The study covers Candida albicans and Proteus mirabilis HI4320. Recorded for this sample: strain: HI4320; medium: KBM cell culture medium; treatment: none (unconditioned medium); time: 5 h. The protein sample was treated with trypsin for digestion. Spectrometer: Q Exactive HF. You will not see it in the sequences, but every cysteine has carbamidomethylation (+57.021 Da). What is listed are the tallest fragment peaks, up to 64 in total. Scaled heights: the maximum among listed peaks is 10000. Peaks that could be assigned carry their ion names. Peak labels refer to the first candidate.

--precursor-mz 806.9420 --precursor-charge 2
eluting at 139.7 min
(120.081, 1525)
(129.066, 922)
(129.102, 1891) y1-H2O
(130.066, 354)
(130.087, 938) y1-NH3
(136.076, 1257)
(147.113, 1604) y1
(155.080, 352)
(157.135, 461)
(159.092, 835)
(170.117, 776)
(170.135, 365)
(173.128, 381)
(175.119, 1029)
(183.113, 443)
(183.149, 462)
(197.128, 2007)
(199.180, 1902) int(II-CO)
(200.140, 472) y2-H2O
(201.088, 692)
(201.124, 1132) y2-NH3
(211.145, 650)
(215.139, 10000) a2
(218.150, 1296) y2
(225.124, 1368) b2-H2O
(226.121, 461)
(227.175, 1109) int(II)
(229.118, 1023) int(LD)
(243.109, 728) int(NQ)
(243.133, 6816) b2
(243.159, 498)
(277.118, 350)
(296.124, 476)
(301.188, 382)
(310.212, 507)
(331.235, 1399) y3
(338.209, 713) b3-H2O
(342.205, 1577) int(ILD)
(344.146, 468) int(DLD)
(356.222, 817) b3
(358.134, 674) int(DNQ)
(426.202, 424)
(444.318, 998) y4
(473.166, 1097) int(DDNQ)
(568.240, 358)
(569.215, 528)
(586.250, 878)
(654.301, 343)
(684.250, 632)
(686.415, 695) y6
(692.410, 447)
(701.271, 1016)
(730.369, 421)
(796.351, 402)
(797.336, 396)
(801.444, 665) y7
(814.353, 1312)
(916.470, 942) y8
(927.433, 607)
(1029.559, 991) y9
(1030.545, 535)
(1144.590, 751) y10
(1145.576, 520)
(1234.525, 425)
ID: EIILDLDDNQIIAK, 99%
Modified residues: none | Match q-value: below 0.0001 | Organism: Proteus mirabilis | Order not shown by the fragments: E1-I2, N9-Q10